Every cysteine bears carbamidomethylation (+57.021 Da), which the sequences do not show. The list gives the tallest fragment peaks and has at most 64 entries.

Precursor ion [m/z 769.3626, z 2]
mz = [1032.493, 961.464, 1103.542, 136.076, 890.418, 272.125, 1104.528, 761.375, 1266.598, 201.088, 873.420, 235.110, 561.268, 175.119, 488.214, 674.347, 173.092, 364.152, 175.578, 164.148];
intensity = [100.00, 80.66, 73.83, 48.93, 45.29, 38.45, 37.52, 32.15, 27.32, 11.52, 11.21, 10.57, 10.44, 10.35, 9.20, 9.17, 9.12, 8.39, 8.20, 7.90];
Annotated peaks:
175.119  y1
561.268  y5
674.347  y6
761.375  y7
890.418  y8
961.464  y9
1032.493  y10
1103.542  y11
1266.598  y12
201.088  b2
272.125  b3
488.214  b5-H2O
173.092  a2
235.110  AY internal
136.076  imm Y
Ranking:
  EAAYAAAESLDEAAR (prob. 99%)
Calculated monoisotopic mass: 1536.7056 Da | Explained intensity: 88% | Cleavages seen: 10 of 14 | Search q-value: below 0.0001 | Protein: Shikimate dehydrogenase (NADP(+)) (aroE, Q57AI9) | Protein positions: 74-88 | Protein's organism: Brucella abortus | Measured neutral mass: 1536.711 Da | Order not shown by the fragments: E1-A2, D11-A14

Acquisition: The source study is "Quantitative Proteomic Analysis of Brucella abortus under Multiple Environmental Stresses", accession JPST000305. Organism(s): Brucella abortus. Experimental condition: strain: 104-M; material: cells. Cleaved with trypsin. The peptides were measured on Q Exactive.